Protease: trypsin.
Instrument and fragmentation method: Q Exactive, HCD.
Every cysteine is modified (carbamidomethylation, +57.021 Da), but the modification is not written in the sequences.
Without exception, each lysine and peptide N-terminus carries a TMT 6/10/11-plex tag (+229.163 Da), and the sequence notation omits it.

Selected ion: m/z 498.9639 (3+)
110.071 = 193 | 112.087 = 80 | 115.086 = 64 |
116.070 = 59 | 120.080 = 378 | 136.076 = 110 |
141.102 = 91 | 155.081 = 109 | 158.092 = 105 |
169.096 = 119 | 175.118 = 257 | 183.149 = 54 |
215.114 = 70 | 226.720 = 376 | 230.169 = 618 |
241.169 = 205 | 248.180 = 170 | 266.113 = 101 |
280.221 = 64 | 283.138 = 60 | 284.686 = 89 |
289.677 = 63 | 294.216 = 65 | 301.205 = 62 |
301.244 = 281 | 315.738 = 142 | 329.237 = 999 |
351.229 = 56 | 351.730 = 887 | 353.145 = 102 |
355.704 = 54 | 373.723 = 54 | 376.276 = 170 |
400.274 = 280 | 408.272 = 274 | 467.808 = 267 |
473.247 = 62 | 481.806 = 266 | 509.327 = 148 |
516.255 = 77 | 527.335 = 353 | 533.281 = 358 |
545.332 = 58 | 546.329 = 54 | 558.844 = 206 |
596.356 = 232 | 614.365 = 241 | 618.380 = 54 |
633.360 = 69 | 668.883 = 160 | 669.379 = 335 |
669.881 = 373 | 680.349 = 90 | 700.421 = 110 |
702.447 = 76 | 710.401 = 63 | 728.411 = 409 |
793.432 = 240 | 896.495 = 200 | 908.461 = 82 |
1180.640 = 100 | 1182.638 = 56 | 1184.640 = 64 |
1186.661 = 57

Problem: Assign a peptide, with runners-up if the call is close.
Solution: KDLFPGFGR
ID confidence: very strong, 99%

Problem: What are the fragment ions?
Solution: imm R-NH3 at 112.087 | imm F at 120.080 | y1-NH3 at 158.092 | y1 at 175.118 | y2-NH3 at 215.114 | tag ion at 230.169 | b1 2+ at 294.216 | b2 2+ at 351.730 | b3 2+ at 408.272 | b4 2+ at 481.806 | y5-NH3 at 516.255 | y5 at 533.281 | b6 2+ at 558.844 | y6 at 680.349 | b2 at 702.447 | y7 at 793.432 | y8 at 908.461

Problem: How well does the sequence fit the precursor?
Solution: m/z calculated: 498.9660. Resulting error: -4.1 ppm.

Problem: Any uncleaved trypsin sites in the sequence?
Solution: Missed after K1; count 1.

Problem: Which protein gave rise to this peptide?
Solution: Protein IN CHLOROPLAST ATPASE BIOGENESIS, chloroplastic (PAB, Q94JY0), residues 201 to 209 (shared; other genes: 2).